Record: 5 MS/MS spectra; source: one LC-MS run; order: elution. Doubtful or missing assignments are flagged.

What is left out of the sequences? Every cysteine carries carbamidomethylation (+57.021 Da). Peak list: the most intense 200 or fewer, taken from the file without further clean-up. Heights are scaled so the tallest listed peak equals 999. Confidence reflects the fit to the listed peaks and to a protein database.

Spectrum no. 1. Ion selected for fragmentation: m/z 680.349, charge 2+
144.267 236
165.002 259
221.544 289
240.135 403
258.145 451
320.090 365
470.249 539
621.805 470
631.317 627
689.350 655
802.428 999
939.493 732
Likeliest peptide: VTGYHLEQK(fo)EK, probability 0.25; VTGYHLEQKEK(fo), probability 0.15
Too few site-determining ions to place the modification firmly.
Peaks accounted for (first sequence):
y_6: 802.43
y_7: 939.49
y_5: 689.35
y_7^2: 470.25
y_10-18^2: 621.81
b_3: 258.15
b_3-18: 240.14

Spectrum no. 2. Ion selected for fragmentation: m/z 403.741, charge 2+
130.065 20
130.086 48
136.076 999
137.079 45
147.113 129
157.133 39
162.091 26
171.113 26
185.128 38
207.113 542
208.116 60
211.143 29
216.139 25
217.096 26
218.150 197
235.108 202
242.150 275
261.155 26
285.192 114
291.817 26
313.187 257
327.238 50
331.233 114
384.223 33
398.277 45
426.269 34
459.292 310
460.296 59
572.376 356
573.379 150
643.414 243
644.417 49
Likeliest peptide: YAIGALAK, probability 0.99
Bond coverage: 6 of 7; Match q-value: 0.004
Peaks accounted for:
imm(Y): 136.08
a_2: 207.11
y_6: 572.38
y_5: 459.29
int. AIG: 242.15
int. AIGA: 313.19
y_7: 643.41
b_2: 235.11
y_2: 218.15
y_6 13C: 573.38
y_1: 147.11
y_3: 331.23
a_2 13C: 208.12
y_5 13C: 460.30
y_7 13C: 644.42
y_1-17: 130.09
imm(Y) 13C: 137.08
int. AI-28: 157.13
int. AI: 185.13
b_2-18: 217.10
int. IG: 171.11

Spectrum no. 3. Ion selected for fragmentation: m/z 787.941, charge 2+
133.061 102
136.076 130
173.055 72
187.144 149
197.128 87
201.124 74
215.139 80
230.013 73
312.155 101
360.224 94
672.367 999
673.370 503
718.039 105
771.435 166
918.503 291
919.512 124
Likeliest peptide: LTLDTIFVPNTGK(fo)K, probability 0.40
Peaks accounted for:
y_6: 672.37
y_6 13C: 673.37
y_8: 918.50
y_7: 771.44
a_2: 187.14
y_8 13C: 919.51
y_3: 360.22
b_2-18: 197.13
b_2: 215.14

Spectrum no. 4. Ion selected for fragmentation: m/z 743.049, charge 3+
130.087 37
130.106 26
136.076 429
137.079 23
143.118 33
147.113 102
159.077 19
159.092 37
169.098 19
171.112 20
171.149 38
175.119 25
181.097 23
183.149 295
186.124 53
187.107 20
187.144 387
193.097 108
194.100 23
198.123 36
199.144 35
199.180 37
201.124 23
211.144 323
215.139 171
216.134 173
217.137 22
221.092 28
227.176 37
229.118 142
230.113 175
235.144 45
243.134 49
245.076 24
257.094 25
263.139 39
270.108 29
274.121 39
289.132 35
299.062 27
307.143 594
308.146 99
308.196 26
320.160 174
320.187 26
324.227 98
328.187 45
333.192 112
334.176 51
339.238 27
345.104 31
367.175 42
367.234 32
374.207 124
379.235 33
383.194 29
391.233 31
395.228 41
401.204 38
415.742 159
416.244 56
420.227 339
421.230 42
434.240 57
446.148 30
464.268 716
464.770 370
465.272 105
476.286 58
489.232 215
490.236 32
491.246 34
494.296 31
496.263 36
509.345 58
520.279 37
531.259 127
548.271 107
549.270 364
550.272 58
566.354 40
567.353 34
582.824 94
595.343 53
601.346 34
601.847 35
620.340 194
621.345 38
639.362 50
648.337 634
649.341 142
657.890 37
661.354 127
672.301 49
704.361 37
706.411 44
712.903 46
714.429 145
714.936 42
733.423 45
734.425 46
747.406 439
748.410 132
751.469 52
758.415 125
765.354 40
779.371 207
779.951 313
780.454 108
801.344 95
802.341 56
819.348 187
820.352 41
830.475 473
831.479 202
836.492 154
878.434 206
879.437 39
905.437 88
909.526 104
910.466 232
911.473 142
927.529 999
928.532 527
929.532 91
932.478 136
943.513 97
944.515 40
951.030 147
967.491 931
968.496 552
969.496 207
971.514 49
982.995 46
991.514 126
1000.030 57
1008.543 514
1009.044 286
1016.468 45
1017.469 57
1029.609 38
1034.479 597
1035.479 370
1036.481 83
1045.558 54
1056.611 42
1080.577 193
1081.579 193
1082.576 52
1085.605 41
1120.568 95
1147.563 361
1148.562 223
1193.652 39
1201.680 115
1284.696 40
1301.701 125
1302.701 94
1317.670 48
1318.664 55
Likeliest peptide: SKPIYDGGSEILGYVVEICK, probability 0.99
Bond coverage: 13 of 19; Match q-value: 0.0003
Peaks accounted for:
y_8: 967.49
y_5: 648.34
b_10: 1034.48
y_2: 307.14
y_8 13C: 968.50
y_6: 747.41
imm(Y): 136.08
b_10 13C: 1035.48
y_4: 549.27
b_11: 1147.56
y_3: 420.23
y_7: 910.47
b_11 13C: 1148.56
int. PIYD: 489.23
y_8 13C2: 969.50
y_9: 1080.58
y_9 13C: 1081.58
int. GYV: 320.16
b_2: 216.13
y_7 13C: 911.47
y_5 13C: 649.34
y_6 13C: 748.41
y_4-18: 531.26
y_6^2: 374.21
y_1: 147.11
y_2 13C: 308.15
b_9: 905.44
b_10 13C2: 1036.48
y_4 13C: 550.27
b_10-18 13C: 1017.47
b_13 13C: 1318.66
y_9 13C2: 1082.58
int. LGY: 334.18
b_13: 1317.67
int. VVE: 328.19
b_10-18: 1016.47
y_3 13C: 421.23
y_10: 1193.65
b_6: 704.36
y_1-17: 130.09
b_2-18: 198.12
y_2-18: 289.13
int. YVVE: 491.25
int. PIYD 13C: 490.24
int. KPI: 339.24
imm(Y) 13C: 137.08
b_2 13C: 217.14

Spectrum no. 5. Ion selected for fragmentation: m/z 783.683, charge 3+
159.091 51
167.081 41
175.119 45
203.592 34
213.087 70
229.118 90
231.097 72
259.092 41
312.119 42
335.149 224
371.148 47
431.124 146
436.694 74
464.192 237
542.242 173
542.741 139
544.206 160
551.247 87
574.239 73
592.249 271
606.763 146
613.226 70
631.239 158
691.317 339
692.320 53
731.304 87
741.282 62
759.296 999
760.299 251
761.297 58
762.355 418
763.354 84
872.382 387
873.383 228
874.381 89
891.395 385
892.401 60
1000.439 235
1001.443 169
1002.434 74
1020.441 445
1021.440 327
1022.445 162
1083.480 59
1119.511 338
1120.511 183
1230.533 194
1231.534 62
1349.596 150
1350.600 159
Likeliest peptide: M(ox)D(-h2o)ADLSQLQTEVEEAVQECR, probability 0.45; M(ox)DAD(-h2o)LSQLQTEVEEAVQECR, probability 0.45
Too few site-determining ions to place the modification firmly.
Peaks accounted for (first sequence):
b_7: 759.30
y_8: 1020.44
y_6: 762.36
b_8: 872.38
y_7: 891.40
y_5: 691.32
y_9: 1119.51
y_8 13C: 1021.44
y_4: 592.25
b_7 13C: 760.30
y_3: 464.19
b_9: 1000.44
b_8 13C: 873.38
y_2: 335.15
b_11: 1230.53
y_9 13C: 1120.51
b_9 13C: 1001.44
y_8 13C2: 1022.45
b_5: 544.21
y_11 13C: 1350.60
b_6: 631.24
y_11: 1349.60
b_4: 431.12
int. DL: 229.12
b_8 13C2: 874.38
y_9-18^2: 551.25
a_7: 731.30
y_6 13C: 763.35
y_8-18: 1002.43
y_4-18: 574.24
int. TE: 231.10
int. TE-18: 213.09
b_6-18: 613.23
b_7-18: 741.28
b_11 13C: 1231.53
y_7 13C: 892.40
b_10-18: 1083.48
b_7 13C2: 761.30
y_5 13C: 692.32
y_1: 175.12
int. EE: 259.09

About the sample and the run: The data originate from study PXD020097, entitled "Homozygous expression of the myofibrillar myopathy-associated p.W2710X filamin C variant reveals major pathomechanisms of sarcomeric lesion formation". The sample was obtained from Mus musculus. The sample: material: soleus muscle fiber sarcoplasm, laser-microdissected; extract: tryptic digest. Cleavage enzyme: trypsin. The data come from Q Exactive.